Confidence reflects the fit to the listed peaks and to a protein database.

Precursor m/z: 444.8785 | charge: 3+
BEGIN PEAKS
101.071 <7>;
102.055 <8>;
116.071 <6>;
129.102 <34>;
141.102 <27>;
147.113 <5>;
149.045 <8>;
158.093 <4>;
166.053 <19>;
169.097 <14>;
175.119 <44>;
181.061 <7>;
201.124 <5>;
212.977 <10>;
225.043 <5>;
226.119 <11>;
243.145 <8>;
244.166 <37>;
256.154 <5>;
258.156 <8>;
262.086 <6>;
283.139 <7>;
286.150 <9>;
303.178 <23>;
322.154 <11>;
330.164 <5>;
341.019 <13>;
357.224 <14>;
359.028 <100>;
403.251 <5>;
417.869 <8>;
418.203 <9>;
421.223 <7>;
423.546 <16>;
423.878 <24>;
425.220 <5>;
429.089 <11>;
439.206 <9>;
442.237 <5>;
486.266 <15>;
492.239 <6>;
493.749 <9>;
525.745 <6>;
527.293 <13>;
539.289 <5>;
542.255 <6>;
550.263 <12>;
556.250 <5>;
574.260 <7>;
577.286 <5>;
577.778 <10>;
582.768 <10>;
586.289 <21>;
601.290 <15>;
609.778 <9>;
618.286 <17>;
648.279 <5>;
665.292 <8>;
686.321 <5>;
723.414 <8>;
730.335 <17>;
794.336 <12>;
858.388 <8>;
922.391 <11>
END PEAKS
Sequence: PANKQEDEVM(ox)R
P(correct): 0.99
PTMs: oxidation on M10; Calculated monoisotopic mass: 1331.6140 Da; Precursor mass error: -0.2 ppm; Intensity explained: 48%; Bonds covered: 10 of 10; Protein match: Actin-related protein 2/3 complex subunit 3 (ARPC3, Q3T035); Residues: 120-130; Species: Bos taurus; Measured neutral mass: 1331.614 Da; Stretches of unproven order: none
Peaks accounted for: y1 = 175.119 | a2 = 141.102 | precursor-CH4SO^3 iso1 = 423.878 | y10-CH4SO^2 = 586.289 | y10^2 = 618.286 | y6-CH4SO = 730.335 | precursor-CH4SO^3 = 423.546 | y5-CH4SO = 601.290 | y4-CH4SO = 486.266 | b2 = 169.097 | y3-CH4SO = 357.224 | y6 = 794.336 | y4 = 550.263 | y7 = 922.391 | y2 = 322.154 | y9^2 = 582.768 | precursor-NH3^3 = 439.206 | y10-NH3^2 = 609.778 | y8-CH4SO^2 = 493.749 | immonium E = 102.055 | y2-CH4SO = 258.156 | y7-CH4SO = 858.388 | y5 = 665.292 | immonium Q = 101.071 | y3 = 421.223 | y9-NH3^2 = 574.260 | b3 = 283.139 | y8^2 = 525.745 | internal ANKQ = 442.237 | b5 = 539.289 | y1-NH3 = 158.093

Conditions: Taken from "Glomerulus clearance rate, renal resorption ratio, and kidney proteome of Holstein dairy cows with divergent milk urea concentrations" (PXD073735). The biological source of the sample is Bos taurus. Experimental condition: strain: German Holstein; material: kidney cortex and medulla; medium: total mixed ration, 15% crude protein. Proteins were proteolysed with trypsin. Which instrument? Q Exactive HF.